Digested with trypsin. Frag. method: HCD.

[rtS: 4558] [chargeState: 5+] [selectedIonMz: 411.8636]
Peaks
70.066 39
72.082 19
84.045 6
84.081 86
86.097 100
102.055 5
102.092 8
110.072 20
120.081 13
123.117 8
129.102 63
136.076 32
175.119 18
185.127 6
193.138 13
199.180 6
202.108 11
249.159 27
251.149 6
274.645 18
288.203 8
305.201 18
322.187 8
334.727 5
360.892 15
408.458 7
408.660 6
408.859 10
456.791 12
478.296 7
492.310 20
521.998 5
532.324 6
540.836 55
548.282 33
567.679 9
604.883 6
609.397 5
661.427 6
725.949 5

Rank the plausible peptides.
KLIHLEIKPAIRNQIIR
Confidence: 99%

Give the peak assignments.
{"immonium P": 70.066, "immonium E-18": 84.045, "immonium K-17": 84.081, "immonium L/I": 86.097, "immonium E": 102.055, "immonium H": 110.072, "y1": 175.119, "internal-AI": 185.127, "internal-IH": 251.149, "y2": 288.203, "y9^3+": 360.892, "p-17^5+": 408.458, "p-17^5+ 13C": 408.660, "p-17^5+ 13C2": 408.859, "y7^2+": 456.791, "y8^2+": 492.310, "y13^3+": 521.998, "y9-17^2+": 532.324, "y9^2+": 540.836, "y14^3+": 567.679, "y10^2+": 604.883, "y11^2+": 661.427, "y12^2+": 725.949}

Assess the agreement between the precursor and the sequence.
Calculation gives m/z 411.8641, hence an error of -1.2 ppm.

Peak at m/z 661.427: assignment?
m/z 661.427 is y11^2+: the last 11 residues (IKPAIRNQIIR), charge 2+.

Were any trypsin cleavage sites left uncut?
The peptide has 2, after K1 and R12.

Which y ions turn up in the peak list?
y1, y2, y7, y8, y9, y10, y11, y12, y13 and y14.